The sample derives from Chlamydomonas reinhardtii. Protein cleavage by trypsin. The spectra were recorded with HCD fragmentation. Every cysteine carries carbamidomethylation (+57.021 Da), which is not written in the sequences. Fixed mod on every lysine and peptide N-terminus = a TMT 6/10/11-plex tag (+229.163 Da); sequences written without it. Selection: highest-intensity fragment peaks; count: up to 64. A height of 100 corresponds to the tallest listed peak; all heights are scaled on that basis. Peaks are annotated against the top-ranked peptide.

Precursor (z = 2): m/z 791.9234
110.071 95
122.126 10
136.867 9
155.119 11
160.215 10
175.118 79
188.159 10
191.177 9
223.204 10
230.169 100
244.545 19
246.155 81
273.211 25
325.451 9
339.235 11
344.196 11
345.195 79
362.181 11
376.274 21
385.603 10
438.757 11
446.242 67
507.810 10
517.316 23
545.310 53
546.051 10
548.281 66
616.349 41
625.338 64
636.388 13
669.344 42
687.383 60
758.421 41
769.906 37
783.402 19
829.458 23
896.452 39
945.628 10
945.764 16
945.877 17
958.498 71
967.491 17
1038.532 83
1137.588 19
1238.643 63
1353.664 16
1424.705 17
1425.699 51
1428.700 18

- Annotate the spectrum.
  y1 +R	175.118
y2 +A	246.155
y5 +HLE	625.338
y8 +AAE	896.452
y9 +A	967.491
y10 +A	1038.532
y11 +V	1137.588
y12 +T	1238.643
b1 +D	345.195
b2 +T	446.242
b3 +V	545.310
b4 +A	616.349
b5 +A	687.383
b6 +A	758.421
b7 +A	829.458
b8 +E	958.498
b9(2+) +H	548.281
b11(2+) +LE	669.344
a3	517.316
precursor-NH3(2+)	783.402
H immonium	110.071
tag ion	230.169

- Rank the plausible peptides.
  DTVAAAAEHLEAR, probability 0.99

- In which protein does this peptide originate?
  Radial spike protein 8 (RSP8, Q27YU6), residues 324 to 336.